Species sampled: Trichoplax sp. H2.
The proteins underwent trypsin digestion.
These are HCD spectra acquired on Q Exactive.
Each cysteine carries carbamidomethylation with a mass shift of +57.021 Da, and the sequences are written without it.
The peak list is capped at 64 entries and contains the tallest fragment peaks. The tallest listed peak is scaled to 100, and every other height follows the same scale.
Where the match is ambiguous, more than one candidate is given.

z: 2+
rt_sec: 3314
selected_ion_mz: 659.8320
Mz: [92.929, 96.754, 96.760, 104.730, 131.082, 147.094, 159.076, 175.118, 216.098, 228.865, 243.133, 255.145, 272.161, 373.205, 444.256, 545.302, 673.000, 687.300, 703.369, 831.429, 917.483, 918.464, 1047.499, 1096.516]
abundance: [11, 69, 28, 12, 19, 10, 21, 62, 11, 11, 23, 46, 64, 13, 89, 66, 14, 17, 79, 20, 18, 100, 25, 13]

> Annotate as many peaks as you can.
918.464 [y9]; 444.256 [y4]; 703.369 [y7]; 545.302 [y5]; 272.161 [b3]; 175.118 [y1]; 1047.499 [y10]; 243.133 [int(IE)]; 159.076 [b2]; 831.429 [y8]; 131.082 [a2]; 216.098 [int(SQ)]

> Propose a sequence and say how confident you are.
SAIESQSATPATR
Confidence: 99%

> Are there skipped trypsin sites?
The peptide contains none.

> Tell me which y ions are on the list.
y1, y4, y5, y7, y8, y9 and y10.

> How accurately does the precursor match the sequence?
Calculated m/z: 659.8335; error: -2.3 ppm.

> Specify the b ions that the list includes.
b2 and b3.